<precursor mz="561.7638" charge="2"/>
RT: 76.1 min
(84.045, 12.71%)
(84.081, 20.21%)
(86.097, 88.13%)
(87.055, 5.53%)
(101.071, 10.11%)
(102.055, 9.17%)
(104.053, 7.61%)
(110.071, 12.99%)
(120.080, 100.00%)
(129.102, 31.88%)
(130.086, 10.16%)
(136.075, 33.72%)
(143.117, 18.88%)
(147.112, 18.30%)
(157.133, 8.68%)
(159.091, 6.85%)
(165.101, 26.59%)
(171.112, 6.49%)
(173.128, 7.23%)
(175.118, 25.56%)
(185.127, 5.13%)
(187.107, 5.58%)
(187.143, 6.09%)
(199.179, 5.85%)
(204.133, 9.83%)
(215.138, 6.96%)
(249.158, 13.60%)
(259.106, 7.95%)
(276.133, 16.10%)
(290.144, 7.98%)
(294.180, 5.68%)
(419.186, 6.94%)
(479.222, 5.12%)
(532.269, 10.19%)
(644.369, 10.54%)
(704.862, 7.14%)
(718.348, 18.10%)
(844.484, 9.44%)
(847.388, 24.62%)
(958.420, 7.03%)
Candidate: FQEWLEDR 99%
Mods: none
Molecular formula: C51H71N13O16
Precursor mass error: -1.0 ppm
Share of listed intensity explained: 55%
Bonds covered: 6 of 7
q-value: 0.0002
Taxon: Sparus aurata
Labelled peaks: 175.118 (y1), 290.144 (y2), 419.186 (y3), 532.269 (y4), 718.348 (y5), 847.388 (y6), 276.133 (b2), 958.420 (y7-NH3), 479.222 (y7-H2O^2), 259.106 (b2-NH3), 84.045 (E-H2O immonium), 86.097 (L/I immonium), 101.071 (Q immonium), 102.055 (E immonium), 120.080 (F immonium), 159.091 (W immonium)

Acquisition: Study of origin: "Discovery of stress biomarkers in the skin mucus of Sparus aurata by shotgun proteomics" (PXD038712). The sample material stems from Sparus aurata. Experimental condition: material: skin mucus; treatment: hypoxia. enzyme=trypsin. Spectra from Q Exactive.